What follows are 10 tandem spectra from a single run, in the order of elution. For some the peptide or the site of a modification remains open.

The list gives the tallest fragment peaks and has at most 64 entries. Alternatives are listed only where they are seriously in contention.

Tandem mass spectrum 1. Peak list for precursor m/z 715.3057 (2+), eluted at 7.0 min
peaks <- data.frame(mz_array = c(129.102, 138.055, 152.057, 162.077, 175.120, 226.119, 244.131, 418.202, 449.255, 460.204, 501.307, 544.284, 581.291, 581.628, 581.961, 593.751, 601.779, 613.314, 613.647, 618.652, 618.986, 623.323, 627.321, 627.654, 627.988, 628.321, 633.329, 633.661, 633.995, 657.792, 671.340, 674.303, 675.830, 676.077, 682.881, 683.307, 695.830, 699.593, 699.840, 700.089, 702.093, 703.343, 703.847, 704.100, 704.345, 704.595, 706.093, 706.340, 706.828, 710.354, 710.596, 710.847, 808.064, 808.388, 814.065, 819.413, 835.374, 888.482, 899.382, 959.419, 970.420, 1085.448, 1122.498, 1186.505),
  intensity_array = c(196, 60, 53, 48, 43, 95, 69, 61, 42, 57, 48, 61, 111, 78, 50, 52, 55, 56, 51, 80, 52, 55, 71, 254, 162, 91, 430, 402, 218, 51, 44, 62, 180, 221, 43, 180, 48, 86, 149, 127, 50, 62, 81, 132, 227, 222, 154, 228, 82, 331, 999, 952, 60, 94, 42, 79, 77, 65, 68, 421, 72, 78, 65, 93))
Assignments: y3 at 449.26, y7 at 899.38, y8 at 970.42, y9 at 1085.45, y10 at 1186.51, y10 2+ at 593.75, y11 2+ at 657.79, b2 at 244.13, b4 at 460.20, y1-H2O at 129.10, y10-CH4SO at 1122.50, b2-H2O at 226.12
Likeliest peptide: DKTDAGMM[Oxidation]DC[Propionamide]KK
Confidence: 0.20
Other contenders: DKTDAGM[Oxidation]MDC[Propionamide]KK, 0.15
Too few site-determining ions to place the modification firmly.

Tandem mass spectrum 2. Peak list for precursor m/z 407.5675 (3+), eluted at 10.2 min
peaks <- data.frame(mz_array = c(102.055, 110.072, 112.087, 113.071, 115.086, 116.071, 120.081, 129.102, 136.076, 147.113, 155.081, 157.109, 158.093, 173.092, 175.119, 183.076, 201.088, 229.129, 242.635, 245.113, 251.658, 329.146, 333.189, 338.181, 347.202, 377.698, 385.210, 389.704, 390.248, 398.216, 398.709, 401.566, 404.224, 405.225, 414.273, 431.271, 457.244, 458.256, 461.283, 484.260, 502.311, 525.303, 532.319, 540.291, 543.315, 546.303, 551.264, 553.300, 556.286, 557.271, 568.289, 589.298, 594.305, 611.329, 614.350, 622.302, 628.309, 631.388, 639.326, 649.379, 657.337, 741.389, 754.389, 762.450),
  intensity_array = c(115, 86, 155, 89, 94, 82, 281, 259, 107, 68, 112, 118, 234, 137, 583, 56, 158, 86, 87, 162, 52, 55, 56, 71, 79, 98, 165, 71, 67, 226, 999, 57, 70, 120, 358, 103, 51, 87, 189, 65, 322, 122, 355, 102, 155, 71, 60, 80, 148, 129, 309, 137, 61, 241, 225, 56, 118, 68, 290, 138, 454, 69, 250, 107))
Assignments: y1 at 147.11, y3 at 390.25, y4 at 461.28, y5 at 532.32, y6 at 631.39, b4 at 458.26, b5 at 589.30, y1-H2O at 129.10, b7-H2O at 741.39, imm E at 102.06, imm R-NH3 at 112.09
Likeliest peptide: SKLEMVAASRK via the M+1 peak
Confidence: 0.90
Modified residues: none | Theoretical neutral mass: 1218.6754 Da | From protein: Capsular exopolysaccharide family (Amuc_1413, B2UKW3) | Species: Akkermansia muciniphila

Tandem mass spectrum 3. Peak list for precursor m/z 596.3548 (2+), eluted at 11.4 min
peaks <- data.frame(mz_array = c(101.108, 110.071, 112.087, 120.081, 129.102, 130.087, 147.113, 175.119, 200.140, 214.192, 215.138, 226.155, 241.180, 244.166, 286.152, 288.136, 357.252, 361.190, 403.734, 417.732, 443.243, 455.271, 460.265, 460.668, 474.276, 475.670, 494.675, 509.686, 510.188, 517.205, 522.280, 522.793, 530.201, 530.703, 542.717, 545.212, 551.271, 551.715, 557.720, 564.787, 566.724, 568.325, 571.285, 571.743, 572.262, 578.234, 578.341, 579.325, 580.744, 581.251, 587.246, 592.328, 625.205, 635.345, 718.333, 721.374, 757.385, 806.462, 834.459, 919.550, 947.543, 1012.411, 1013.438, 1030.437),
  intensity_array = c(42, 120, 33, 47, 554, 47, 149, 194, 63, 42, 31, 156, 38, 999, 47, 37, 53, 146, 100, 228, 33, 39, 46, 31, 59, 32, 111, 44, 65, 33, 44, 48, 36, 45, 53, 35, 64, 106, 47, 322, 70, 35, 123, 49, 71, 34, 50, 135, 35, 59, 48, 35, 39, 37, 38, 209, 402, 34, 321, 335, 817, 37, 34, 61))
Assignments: y1 at 147.11, y2 at 244.17, y3 at 357.25, b4 at 455.27, b5 at 592.33, b6 at 721.37, b6 2+ at 361.19, b7 at 834.46, b7 2+ at 417.73, b8 at 947.54, b8 2+ at 474.28, y1-H2O at 129.10, y1-NH3 at 130.09, y2-H2O at 226.16, a7 at 806.46, a8 at 919.55, imm K at 101.11, imm H at 110.07, imm R-NH3 at 112.09
Likeliest peptide: NALRHEIIPK via the M+1 peak
Confidence: 0.99
Modified residues: none | Theoretical neutral mass: 1189.6931 Da | From protein: tRNA(Ile)-lysidine synthase (tilS, B2UKX8) | Species: Akkermansia muciniphila

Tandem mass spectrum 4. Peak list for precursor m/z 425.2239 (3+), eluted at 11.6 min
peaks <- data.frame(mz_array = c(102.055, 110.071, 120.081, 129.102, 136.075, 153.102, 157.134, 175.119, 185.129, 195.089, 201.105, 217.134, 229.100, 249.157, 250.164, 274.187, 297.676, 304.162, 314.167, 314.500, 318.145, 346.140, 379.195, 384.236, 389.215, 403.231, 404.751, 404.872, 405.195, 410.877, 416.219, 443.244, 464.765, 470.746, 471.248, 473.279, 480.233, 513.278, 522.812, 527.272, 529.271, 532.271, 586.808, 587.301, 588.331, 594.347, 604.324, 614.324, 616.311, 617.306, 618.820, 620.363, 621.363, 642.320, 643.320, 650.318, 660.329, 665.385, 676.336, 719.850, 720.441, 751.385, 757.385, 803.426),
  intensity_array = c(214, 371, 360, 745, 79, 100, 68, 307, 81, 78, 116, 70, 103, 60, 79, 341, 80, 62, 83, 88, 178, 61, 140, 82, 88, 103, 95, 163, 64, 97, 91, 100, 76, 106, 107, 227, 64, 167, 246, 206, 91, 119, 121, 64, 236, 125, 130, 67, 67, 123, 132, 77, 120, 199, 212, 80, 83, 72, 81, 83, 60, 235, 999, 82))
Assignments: y1 at 175.12, y2 at 304.16, y3 at 403.23, y4 at 532.27, y5 at 660.33, y6 at 757.39, y6 2+ at 379.20, y7 2+ at 443.24, y9 2+ at 513.28, y10 2+ at 586.81, b3 at 318.15, b6 at 614.32, y5-H2O at 642.32, imm E at 102.06, imm F at 120.08
Likeliest peptide: TFS[Dehydrated]AKPQEVER
Confidence: 0.85
Modified residues: dehydration on S3 | Theoretical neutral mass: 1272.6462 Da | From protein: Large ribosomal subunit protein uL13 (rplM, B2URH4) | Species: Akkermansia muciniphila

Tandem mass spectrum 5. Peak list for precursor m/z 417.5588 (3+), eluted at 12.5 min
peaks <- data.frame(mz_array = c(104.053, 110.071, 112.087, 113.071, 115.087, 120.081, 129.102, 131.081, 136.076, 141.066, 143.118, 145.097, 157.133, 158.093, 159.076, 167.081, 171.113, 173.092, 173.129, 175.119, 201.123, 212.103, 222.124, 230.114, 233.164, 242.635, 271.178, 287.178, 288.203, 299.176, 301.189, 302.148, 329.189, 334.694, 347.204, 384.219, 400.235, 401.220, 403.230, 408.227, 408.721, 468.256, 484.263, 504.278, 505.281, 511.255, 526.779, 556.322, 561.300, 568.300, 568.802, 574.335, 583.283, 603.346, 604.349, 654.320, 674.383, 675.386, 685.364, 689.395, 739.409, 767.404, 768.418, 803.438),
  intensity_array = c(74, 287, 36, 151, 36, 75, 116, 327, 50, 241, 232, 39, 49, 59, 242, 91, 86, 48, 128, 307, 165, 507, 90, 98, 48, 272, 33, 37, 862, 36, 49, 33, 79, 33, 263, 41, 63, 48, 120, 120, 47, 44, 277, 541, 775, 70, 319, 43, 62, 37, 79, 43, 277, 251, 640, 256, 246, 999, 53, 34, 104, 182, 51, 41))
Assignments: y1 at 175.12, y3 at 347.20, y4 at 484.26, y4 2+ at 242.64, y5 2+ at 299.18, y6 2+ at 334.69, b4 at 468.26, b5 at 583.28, b6 at 654.32, b7 at 767.40, y1-NH3 at 158.09, y3-H2O at 329.19, y10-H2O 2+ at 568.30, a7 at 739.41, imm H at 110.07, imm R-NH3 at 112.09
Likeliest peptide: [Delta:H(2)C(2)]-ARVDDALHATR
Confidence: 0.30

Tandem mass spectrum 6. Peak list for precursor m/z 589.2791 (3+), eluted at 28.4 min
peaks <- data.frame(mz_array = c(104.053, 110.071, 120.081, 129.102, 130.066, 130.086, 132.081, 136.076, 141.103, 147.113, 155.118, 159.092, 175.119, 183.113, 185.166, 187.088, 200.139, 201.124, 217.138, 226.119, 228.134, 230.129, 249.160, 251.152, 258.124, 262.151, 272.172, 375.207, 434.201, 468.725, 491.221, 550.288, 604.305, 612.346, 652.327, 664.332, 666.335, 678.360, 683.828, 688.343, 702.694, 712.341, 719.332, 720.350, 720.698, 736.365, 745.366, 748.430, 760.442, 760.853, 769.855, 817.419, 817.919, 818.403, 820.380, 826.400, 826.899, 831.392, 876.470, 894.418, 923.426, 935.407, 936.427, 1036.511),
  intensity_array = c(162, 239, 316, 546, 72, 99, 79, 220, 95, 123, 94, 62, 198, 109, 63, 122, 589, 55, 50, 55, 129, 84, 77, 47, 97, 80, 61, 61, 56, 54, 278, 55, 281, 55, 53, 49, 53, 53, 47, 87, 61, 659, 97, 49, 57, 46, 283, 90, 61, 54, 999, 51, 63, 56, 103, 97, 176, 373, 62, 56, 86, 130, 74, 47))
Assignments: y1 at 175.12, y4 at 434.20, y5 at 491.22, y6 at 604.31, y7 at 719.33, y9 at 923.43, y10 at 1036.51, y12 2+ at 683.83, y13 2+ at 712.34, y14 2+ at 769.86, y15 2+ at 826.40, b2 at 228.13, y14-H2O 2+ at 760.85, a2 at 200.14, imm F at 120.08, y15 2+ M+1 at 826.90
Likeliest peptide: NLDGC[Propionamide]RIGFDLGGSDR
Confidence: 0.70

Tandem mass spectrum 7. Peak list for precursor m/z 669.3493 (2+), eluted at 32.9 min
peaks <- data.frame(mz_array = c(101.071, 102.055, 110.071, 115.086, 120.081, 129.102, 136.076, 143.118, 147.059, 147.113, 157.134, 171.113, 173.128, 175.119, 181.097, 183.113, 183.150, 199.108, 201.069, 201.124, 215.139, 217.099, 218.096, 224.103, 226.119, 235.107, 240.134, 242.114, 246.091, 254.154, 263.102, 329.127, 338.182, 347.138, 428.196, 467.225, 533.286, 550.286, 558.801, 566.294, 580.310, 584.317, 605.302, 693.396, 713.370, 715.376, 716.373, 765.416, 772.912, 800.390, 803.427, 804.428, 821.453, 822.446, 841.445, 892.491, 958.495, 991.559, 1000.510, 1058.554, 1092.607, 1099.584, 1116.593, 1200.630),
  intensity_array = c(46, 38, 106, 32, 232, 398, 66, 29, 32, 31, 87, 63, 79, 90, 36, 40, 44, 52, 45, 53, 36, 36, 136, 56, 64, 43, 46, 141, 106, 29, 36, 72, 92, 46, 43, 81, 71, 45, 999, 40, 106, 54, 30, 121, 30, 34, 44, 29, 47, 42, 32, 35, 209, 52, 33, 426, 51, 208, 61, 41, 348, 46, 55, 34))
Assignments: y1 at 175.12, y2 at 338.18, y3 at 467.23, y4 at 580.31, y5 at 693.40, y6 at 821.45, y7 at 892.49, y8 at 991.56, y9 at 1092.61, b2 at 246.09, b3 at 347.14, b9 at 1000.51, y6-NH3 at 804.43, b3-H2O at 329.13, b4-H2O at 428.20, a2 at 218.10, imm Q at 101.07, imm E at 102.06, imm Y at 136.08
Likeliest peptide: AC[Propionamide]TVAQLIEYR
Confidence: 0.75

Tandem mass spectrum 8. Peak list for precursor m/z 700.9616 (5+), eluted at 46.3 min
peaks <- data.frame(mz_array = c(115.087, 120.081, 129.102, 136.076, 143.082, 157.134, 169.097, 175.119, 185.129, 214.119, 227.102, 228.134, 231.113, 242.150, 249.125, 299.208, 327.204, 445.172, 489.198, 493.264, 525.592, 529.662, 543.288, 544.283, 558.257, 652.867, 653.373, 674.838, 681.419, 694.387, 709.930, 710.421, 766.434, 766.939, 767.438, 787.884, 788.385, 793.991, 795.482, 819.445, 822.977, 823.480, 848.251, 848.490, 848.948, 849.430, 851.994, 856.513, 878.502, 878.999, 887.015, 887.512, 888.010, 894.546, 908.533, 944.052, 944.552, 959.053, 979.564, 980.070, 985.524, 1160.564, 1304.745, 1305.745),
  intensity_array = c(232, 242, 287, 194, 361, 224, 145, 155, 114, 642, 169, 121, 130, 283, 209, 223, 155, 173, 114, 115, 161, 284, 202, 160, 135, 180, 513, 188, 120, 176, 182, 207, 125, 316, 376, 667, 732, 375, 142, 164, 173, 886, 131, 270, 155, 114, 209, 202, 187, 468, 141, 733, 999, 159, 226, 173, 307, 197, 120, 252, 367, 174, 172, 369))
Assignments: y1 at 175.12, y6 at 694.39, y9 at 985.52, y9 2+ at 493.26, y12 2+ at 674.84, y14 2+ at 787.88, y14 3+ at 525.59, b4-H2O at 445.17, b5-H2O at 558.26, a2 at 249.13, imm F at 120.08, imm Y at 136.08, y14 2+ M+1 at 788.39
Likeliest peptide: EFADLVSYARKYGVNIVPEFDTPGHALSFTR via the M+1 peak
Confidence: 0.55

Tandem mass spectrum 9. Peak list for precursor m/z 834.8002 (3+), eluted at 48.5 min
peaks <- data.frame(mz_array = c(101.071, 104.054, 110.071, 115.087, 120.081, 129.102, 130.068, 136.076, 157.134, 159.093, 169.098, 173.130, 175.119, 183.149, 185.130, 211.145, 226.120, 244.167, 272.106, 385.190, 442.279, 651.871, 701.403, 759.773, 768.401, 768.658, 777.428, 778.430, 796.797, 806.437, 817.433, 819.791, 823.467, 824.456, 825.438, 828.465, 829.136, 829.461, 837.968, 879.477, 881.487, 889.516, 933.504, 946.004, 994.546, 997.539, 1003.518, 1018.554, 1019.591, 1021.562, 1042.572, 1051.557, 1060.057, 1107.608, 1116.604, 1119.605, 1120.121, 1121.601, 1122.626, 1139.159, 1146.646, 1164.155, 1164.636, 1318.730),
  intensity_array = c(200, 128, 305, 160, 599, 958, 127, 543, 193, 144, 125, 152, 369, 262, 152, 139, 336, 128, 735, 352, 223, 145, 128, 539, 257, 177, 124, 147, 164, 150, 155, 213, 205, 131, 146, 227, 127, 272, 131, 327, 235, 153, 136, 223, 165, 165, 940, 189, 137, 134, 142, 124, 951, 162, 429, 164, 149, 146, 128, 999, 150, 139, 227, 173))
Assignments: y1 at 175.12, y11 2+ at 651.87, y14 2+ at 829.46, b15 2+ at 778.43, b21 2+ at 1164.16, y18-NH3 2+ at 1042.57, a3 at 244.17, parent-H2O 3+ at 828.47, imm Q at 101.07, imm Y at 136.08
Likeliest peptide: TAVESSLRLLESVLGYRQQPVR via the M+1 peak
Confidence: 0.35

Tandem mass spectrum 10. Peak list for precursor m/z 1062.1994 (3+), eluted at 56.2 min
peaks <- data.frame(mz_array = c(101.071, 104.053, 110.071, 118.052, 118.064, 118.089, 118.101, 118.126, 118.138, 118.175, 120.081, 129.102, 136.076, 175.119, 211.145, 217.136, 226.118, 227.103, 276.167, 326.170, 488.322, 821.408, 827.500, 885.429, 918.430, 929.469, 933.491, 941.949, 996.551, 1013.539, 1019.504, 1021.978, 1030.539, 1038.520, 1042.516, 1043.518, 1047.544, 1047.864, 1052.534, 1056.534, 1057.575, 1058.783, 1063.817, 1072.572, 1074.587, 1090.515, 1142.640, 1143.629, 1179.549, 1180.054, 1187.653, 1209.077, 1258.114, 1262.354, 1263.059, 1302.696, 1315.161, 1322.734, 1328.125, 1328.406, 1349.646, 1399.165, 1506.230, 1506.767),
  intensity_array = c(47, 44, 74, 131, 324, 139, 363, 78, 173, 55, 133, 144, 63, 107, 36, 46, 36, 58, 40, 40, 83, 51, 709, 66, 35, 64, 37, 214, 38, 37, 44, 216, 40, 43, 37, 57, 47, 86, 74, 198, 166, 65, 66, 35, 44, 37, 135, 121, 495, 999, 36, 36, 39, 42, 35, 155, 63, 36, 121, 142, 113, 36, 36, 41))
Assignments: y1 at 175.12, y2 at 276.17, y4 at 488.32, y7 at 827.50, y10 at 1142.64, y17 2+ at 941.95, y23 2+ at 1258.11, b10 at 1074.59, b12 at 1302.70, b19 2+ at 1021.98, b22 2+ at 1179.55, b10-NH3 at 1057.58, parent-NH3 3+ at 1056.53, int IDP at 326.17, imm M at 104.05, imm Y at 136.08, b22 2+ M+1 at 1180.05
Likeliest peptide: SLAERIVYAAIDMANEGTDSIDPLEVITR with a sodium ion in place of a proton (+21.982 Da) (unlocalised)
Confidence: 0.40

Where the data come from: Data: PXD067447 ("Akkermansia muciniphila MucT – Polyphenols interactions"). Origin (species): Akkermansia muciniphila ATCC BAA-835. Experimental condition: strain: MucT (ATCC BAA-835); material: cells; medium: basal medium; treatment: vehicle control; time: 12 h. Cleaved with trypsin. MS2 spectra: HCD, acquired on Orbitrap Exploris 480.